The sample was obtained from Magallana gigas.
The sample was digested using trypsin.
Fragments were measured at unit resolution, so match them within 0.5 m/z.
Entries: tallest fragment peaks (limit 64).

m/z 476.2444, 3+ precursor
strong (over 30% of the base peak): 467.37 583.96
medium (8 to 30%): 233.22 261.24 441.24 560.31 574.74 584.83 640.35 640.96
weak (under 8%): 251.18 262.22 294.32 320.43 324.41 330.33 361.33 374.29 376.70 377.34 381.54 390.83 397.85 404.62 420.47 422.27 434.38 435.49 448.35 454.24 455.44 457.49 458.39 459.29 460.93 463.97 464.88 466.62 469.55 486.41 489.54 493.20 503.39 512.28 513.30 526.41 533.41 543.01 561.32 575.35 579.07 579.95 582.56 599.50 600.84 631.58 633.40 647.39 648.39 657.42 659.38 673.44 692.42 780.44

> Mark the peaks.
y3: 374.29
y4: 503.39
y5: 560.31
y6: 647.39
y10^2+: 583.96
y11^2+: 640.35
b2: 261.24
b5: 633.40
b6: 780.44
y10-H2O^2+: 574.74
a2: 233.22
y5 isotope: 561.32
y6 isotope: 648.39

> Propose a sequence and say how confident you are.
FLDKEFSGENLK, 0.99

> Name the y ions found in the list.
y3, y4, y5, y6, y10 and y11.

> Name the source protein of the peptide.
Regulator of G-protein signaling 7 (A0A8W8I333), residues 421 to 432; it is shared, with other genes numbering 2.

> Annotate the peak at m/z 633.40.
The ion b5 gives the peak at m/z 633.40; it corresponds to the first 5 residues (FLDKE), charge 1+.